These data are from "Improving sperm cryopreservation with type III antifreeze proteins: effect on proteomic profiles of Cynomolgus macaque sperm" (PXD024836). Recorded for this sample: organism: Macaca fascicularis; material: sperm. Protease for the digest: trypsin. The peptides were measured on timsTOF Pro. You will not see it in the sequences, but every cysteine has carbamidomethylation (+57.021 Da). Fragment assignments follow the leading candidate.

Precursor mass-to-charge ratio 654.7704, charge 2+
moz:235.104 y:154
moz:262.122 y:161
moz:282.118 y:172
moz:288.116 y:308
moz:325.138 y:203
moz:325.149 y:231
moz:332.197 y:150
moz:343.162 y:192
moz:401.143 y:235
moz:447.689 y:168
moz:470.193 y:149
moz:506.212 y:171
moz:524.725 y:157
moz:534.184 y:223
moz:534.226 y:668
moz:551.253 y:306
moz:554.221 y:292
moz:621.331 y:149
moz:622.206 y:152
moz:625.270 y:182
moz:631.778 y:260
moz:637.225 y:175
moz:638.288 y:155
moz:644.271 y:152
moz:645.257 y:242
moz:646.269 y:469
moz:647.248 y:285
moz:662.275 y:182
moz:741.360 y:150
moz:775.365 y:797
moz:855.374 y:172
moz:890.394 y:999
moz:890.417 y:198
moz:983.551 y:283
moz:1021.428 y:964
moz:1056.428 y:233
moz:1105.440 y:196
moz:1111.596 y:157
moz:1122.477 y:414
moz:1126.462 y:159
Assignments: 534.23 y5, 662.28 y6 +Q, 775.37 y7 +L, 890.39 y8 +D, 1021.43 y9 +M, 1122.48 y10 +T, 288.12 b3 +GET, 534.18 b5 +MD, 1056.43 b10, 235.10 y2-H2O, 644.27 y6-H2O, 645.26 y6-NH3, 1105.44 y10-NH3, 401.14 b4-H2O, 447.69 b8-H2O(2+), 282.12 HGS internal
Sequences that fit:
1) GETMDLQHGSSF, confident
Formula: C54H81N15O21S
Share of listed intensity explained: 55%
Cleavages seen: 7 of 11
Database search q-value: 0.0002
Precursor neutral mass: 1307.526 Da
Peptide ends: one end was not made by the enzyme